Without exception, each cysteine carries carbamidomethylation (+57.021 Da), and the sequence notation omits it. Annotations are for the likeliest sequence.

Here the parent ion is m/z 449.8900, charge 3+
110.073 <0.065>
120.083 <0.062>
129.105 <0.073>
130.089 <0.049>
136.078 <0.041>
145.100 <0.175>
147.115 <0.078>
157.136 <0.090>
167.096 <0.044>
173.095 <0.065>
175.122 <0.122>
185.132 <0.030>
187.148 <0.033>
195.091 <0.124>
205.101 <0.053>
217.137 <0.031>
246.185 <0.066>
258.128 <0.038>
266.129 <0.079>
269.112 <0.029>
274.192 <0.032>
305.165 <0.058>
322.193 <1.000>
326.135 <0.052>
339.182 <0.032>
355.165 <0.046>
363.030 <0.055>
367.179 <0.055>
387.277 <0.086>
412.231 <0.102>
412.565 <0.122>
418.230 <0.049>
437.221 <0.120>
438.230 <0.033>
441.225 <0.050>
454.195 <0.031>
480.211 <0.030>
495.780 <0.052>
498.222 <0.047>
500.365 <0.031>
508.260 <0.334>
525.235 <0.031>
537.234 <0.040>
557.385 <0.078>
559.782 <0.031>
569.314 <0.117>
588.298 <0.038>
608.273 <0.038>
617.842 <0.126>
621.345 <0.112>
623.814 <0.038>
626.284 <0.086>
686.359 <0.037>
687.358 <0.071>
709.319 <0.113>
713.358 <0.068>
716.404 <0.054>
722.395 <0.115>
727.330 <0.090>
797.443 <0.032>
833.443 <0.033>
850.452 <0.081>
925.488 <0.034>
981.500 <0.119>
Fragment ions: 322.193: y(2), 508.260: y(4), 145.100: a(2), 195.091: int. GH, 175.122: y(1), 437.221: y(3), 981.500: y(8), 722.395: y(6), 709.319: b(7)-H2O, 621.345: y(5), 157.136: int. LA-CO, 727.330: b(7), 626.284: b(6), 850.452: y(7), 266.129: int. AGH, 110.073: immonium H, 173.095: b(2), 120.083: immonium F, 305.165: y(2)-NH3, 367.179: b(4), 326.135: int. GHM, 498.222: b(5), 355.165: b(7)-H2O++, 167.096: int. GH-CO, 588.298: y(10)++, 623.814: y(11)++, 608.273: b(6)-H2O, 339.182: a(4), 559.782: y(9)++, 454.195: int. GHMQ, 480.211: b(5)-H2O, 185.132: int. LA, 269.112: int. HM
Candidate: TAGHMQTLADFR (confidence 99%)
Formula: C57H90N18O18S | Monoisotopic mass: 1346.6401 Da | Mass error: +6.0 ppm | Intensity explained: 66% | Cleavages seen: 11 of 11 | Species: Homo sapiens

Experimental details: The sample comes from Homo sapiens. Proteolysis: trypsin. Peptide fragmentation: HCD.